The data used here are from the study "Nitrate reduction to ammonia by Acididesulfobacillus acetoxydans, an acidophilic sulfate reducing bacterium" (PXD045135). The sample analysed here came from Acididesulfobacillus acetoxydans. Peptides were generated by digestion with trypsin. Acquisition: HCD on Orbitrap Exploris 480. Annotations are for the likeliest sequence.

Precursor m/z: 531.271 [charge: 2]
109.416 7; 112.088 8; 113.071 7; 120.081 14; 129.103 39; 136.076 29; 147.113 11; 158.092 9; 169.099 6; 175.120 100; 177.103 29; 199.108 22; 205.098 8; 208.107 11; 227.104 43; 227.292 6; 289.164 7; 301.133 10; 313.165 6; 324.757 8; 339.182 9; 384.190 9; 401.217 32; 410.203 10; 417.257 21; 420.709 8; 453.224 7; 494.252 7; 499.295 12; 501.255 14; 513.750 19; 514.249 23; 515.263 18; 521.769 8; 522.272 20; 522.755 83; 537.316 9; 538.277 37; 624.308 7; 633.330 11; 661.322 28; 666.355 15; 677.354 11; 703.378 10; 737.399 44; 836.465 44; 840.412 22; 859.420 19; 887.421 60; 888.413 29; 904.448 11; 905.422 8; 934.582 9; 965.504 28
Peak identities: imm(R-17) (112.09), imm(F) (120.08), imm(Y) (136.08), y1-17 (158.09), y1 (175.12), a2 (177.10), internal PE-28 (199.11), b2 (205.10), internal PE (227.10), y5-17(2+) (339.18), y3-17 (384.19), y3 (401.22), y6-17(2+) (420.71), precursor-17(2+) (522.76), y4 (538.28), a5 (633.33), b5 (661.32), y5-17 (677.35), y6-17 (840.41), a7 (859.42), b7 (887.42)
Best hit: GFYRHPER [90%]
Formula: C48H68N16O12
Backbone bonds with an ion: 4 of 7
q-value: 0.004
Source protein: Uncharacterized protein (DEACI_1332, A0A8S0Y2N3)
Location: 43-50
Organism: Acididesulfobacillus acetoxydans